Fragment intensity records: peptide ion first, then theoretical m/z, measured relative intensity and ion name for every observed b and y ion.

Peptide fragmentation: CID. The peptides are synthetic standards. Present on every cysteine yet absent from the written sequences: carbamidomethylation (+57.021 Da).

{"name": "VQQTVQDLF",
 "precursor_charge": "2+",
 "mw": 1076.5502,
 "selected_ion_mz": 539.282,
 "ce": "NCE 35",
 "mzs": [912.479,799.394,722.372,684.367,621.324,556.309,522.256,457.241,394.197,356.193,279.170,228.134,166.086],
 "intensities": [50,25,5,60,6,63,100,29,34,7,9,4,21],
 "ann": ["b8","b7","y6","b6","y5","b5","y4","b4","y3","b3","y2","b2","y1"]}

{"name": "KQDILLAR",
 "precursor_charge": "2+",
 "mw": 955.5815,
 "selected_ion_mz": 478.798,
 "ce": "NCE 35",
 "mzs": [828.494,782.477,711.440,700.435,598.356,585.408,485.272,472.324,414.751,372.188,359.240,257.161,246.156,175.119],
 "intensities": [100,5,2,61,4,24,1,18,4,7,10,4,5,5],
 "ann": ["y7","b7","b6","y6","b5","y5","b4","y4","y7 2+","b3","y3","b2","y2","y1"]}

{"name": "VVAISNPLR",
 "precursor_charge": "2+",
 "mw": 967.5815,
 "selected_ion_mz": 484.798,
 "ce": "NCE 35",
 "mzs": [794.477,770.452,699.415,586.331,584.340,499.299,470.297,435.264,385.256,383.265,270.181,199.144],
 "intensities": [2,100,18,44,5,13,6,4,18,18,16,28],
 "ann": ["b8","y7","y6","y5","b6","y4","b5","y8 2+","y3","b4","b3","b2"]}

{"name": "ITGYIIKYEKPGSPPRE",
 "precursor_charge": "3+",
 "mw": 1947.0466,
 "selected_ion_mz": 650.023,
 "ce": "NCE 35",
 "mzs": [1209.688,1159.574,1081.593,996.511,952.550,917.989,867.468,838.954,789.487,774.427,757.422,739.373,700.880,661.392,644.338,642.321,605.348,585.299,580.291,548.308,541.300,498.267,435.224,434.238,401.214,370.190,321.664,304.162,272.160,215.139],
 "intensities": [12,1,14,5,4,42,100,10,4,2,18,67,31,3,12,9,11,10,19,10,1,14,9,10,3,35,4,1,1,7],
 "ann": ["b10","y10","b9","y9","b8","y16 2+","y8","y14 2+","b7","b14 2+","y13 2+","y7","y12 2+","b6","y11 2+","y6","b10 2+","y5","y10 2+","b5","b9 2+","y4","b4","y8 2+","y3","y7 2+","y6 2+","y2","b3","b2"]}

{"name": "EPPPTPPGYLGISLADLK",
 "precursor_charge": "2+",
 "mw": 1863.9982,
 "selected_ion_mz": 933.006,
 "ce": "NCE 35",
 "mzs": [1638.910,1605.816,1541.857,1343.757,1246.704,1149.651,1092.630,868.485,819.959,816.483,759.461,672.382,646.377,559.345,446.261,375.224],
 "intensities": [2,2,3,57,4,2,2,4,100,12,2,40,7,2,4,2],
 "ann": ["y16","b16","y15","y13","y12","y11","y10","y17 2+","y16 2+","y8","y7","y13 2+","y6","y5","y4","y3"]}